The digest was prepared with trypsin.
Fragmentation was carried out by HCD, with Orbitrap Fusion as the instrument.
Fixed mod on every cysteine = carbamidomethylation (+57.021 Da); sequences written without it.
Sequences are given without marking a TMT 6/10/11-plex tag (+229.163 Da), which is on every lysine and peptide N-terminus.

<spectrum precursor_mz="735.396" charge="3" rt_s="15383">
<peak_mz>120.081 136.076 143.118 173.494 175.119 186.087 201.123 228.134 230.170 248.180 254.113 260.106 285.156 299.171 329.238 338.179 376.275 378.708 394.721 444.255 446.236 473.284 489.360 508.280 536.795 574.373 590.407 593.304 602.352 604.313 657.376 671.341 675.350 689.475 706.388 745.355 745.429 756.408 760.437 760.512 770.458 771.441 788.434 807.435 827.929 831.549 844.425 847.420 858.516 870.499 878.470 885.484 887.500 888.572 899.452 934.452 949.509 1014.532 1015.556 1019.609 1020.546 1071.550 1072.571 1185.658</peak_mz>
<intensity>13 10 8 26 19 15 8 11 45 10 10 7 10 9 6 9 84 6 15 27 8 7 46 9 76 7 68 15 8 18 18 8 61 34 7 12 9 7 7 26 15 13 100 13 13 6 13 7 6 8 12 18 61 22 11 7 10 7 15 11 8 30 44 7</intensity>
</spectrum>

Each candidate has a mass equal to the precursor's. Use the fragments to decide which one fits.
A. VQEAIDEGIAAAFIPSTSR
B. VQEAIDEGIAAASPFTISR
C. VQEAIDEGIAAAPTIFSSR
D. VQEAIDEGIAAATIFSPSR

D, which is VQEAIDEGIAAATIFSPSR. Tally of matched b and y ions: 11 for A, 11 for B, 11 for C and 14 for D.

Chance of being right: 0.99
Ion assignments: 120.081: imm. F, 175.119: y1, 230.170: intact tag, 329.238: b1, 446.236: y4, 593.304: y5, 657.376: b4, 706.388: y6, 770.458: b5, 807.435: y7, 878.470: y8, 885.484: b6, 949.509: y9, 1014.532: b7, 1020.546: y10, 1071.550: b8
Looks chimeric with: STGEALVQGLMGAAVTLK, charge 3, m/z 735.43; its peaks: 376.275: y1, 489.360: y2, 590.407: y3, 604.313: b4, 675.350: b5, 689.475: y4, 760.512: y5, 788.434: b6, 831.549: y6, 887.500: b7, 888.572: y7, 1015.556: b8, 1019.609: y8, 1185.658: b10